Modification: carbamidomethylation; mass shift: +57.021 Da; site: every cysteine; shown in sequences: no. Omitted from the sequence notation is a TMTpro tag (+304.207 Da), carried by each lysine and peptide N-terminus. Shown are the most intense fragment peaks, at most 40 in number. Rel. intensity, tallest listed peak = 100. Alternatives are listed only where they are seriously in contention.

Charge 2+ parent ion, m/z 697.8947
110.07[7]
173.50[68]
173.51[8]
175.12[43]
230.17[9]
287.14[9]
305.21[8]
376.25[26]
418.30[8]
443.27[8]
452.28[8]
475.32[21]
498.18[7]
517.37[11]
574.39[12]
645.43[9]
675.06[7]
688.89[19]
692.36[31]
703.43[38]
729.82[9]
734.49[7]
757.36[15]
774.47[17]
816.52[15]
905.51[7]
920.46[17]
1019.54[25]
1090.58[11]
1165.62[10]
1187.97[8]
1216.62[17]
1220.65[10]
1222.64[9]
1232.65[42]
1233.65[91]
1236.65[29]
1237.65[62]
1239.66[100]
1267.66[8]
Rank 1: AVVEISTSER - 0.99
Elemental formula: C53[13C]7H104N14[15N]2O21
Calculated monoisotopic mass: 1393.7737 Da
Error: +0.8 ppm
Share of listed intensity explained: 30%
Organism: Mus musculus
Residues the ladder does not order: S6-E9
Ion assignments: 175.12 y1, 287.14 y2-NH3, 305.21 cleaved tag, 376.25 b1, 475.32 b2, 574.39 b3, 688.89 precursor-H2O++, 692.36 y6, 703.43 b4, 816.52 b5, 920.46 y8, 1019.54 y9

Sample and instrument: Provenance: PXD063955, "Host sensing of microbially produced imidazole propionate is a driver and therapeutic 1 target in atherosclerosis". Sample source (organism): Mus musculus. The digest was prepared with trypsin. MS/MS on Orbitrap Fusion, fragmentation by HCD.